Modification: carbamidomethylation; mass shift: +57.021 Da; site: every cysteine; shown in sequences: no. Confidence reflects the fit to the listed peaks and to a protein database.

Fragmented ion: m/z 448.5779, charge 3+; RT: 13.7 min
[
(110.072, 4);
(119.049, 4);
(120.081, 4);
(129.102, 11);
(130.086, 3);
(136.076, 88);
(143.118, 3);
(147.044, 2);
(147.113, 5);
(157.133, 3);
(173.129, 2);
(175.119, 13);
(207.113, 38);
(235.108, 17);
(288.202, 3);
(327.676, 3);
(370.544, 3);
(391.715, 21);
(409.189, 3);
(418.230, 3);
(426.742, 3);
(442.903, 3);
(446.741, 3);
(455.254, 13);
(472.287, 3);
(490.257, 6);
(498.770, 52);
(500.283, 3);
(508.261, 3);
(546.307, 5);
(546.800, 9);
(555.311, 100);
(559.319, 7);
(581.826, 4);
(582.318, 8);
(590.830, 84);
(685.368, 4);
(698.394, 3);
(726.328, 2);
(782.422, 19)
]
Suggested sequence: YALSGHRSPVTR (prob. 99%)
PTMs: none
Formula: C58H94N20O17
Precursor error: +1.0 ppm
Intensity explained: 83%
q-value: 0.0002
Species: Homo sapiens
Peak assignments:
110.072  immonium H
136.076  immonium Y
175.119  y1
207.113  a2
235.108  b2
370.544  y10+++
418.230  y7-NH3++
426.742  y7++
442.903  prec-NH3+++
446.741  y8-NH3++
455.254  y8++
472.287  y4
490.257  y9-NH3++
498.770  y9++
546.307  y10-H2O++
546.800  y10-NH3++
555.311  y10++
559.319  y5
581.826  y11-H2O++
582.318  y11-NH3++
590.830  y11++
698.394  y6-NH3

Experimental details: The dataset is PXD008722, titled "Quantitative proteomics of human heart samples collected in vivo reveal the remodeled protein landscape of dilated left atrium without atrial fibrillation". The sample material stems from Homo sapiens. Conditions of this sample: material: right atrium biopsy; clinical group: mitral valve regurgitation; fraction: 6. Cleaved with trypsin. These are HCD spectra acquired on Q Exactive.